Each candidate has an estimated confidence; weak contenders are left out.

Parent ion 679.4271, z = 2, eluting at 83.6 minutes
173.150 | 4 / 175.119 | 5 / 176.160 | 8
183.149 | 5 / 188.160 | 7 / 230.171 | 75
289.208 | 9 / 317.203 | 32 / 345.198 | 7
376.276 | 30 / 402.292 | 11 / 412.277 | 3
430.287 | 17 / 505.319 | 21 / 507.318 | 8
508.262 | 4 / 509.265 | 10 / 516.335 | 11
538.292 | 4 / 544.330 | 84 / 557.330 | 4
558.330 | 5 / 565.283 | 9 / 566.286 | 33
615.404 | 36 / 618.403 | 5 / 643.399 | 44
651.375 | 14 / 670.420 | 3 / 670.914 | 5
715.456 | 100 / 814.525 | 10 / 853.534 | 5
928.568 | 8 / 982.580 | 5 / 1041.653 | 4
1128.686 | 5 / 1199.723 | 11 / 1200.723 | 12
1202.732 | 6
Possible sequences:
  (tmt)-SINVPIEK(tmt), near certain
Elemental formula: C56[13C]8H110N12[15N]2O17
Precursor neutral mass: 1356.840 Da
Stretches of unproven order: none
Annotated peaks:
m/z 230.171: cleaved tag
m/z 289.208: a1
m/z 317.203: b1
m/z 376.276: y1
m/z 402.292: a2
m/z 412.277: b2-H2O
m/z 430.287: b2
m/z 505.319: y2
m/z 516.335: a3
m/z 544.330: b3
m/z 615.404: a4
m/z 618.403: y3
m/z 643.399: b4
m/z 670.420: precursor-H2O++
m/z 670.914: precursor-NH3++
m/z 715.456: y4
m/z 814.525: y5
m/z 853.534: b6
m/z 928.568: y6
m/z 982.580: b7
m/z 1041.653: y7

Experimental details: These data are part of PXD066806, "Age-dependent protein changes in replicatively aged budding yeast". Organism(s): Saccharomyces cerevisiae. Experimental condition: strain: BY4743 (diploid); material: isolated nuclei. The protease used was trypsin. Instrument: Q Exactive.